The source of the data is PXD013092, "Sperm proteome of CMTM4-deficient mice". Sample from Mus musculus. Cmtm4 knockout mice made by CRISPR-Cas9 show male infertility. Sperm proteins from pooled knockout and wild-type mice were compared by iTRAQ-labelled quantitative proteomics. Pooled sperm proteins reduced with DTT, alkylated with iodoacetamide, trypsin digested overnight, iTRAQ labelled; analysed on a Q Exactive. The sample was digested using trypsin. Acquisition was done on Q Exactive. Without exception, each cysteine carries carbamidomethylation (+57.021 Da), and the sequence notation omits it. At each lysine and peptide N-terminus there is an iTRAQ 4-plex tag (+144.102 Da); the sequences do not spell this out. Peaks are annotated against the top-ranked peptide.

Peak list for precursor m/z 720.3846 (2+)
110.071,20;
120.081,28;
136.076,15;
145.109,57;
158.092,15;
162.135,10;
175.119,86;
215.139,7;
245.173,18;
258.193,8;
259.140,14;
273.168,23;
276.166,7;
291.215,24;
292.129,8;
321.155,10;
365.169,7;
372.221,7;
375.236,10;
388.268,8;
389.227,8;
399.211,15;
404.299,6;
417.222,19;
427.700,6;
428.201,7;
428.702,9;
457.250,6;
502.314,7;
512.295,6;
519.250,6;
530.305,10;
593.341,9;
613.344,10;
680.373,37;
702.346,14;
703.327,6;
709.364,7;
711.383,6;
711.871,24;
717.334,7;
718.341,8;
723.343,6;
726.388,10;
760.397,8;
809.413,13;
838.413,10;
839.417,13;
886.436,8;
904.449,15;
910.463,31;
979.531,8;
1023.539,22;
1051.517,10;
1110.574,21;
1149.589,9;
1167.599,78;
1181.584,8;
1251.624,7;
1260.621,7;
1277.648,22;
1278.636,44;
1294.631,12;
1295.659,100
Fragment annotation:
120.08	imm(F)
145.11	intact tag
158.09	y1-NH3
175.12	y1
215.14	LT internal
245.17	a1
259.14	y2-NH3
273.17	b1
276.17	y2
292.13	SGF internal
372.22	y3-NH3
389.23	a3
399.21	b3-H2O
417.22	b3
502.31	a4
512.30	b4-H2O
530.31	b4
593.34	y5
613.34	b5-H2O
680.37	y6
711.38	parent-H2O(2+)
711.87	parent-NH3(2+)
760.40	b6
809.41	y7
886.44	b8-H2O
904.45	b8
910.46	y8
1023.54	y9
1051.52	b9
1110.57	y10
1149.59	y11-H2O
1167.60	y11
Ranked matches:
  QGSLTESGFLTR: 0.99
Calculated mass: 1438.7538 Da; Error: +0.6 ppm; Explained intensity: 59%; Protein: Hormone-sensitive lipase (Lipe, E9Q4M2); Protein's organism: Mus musculus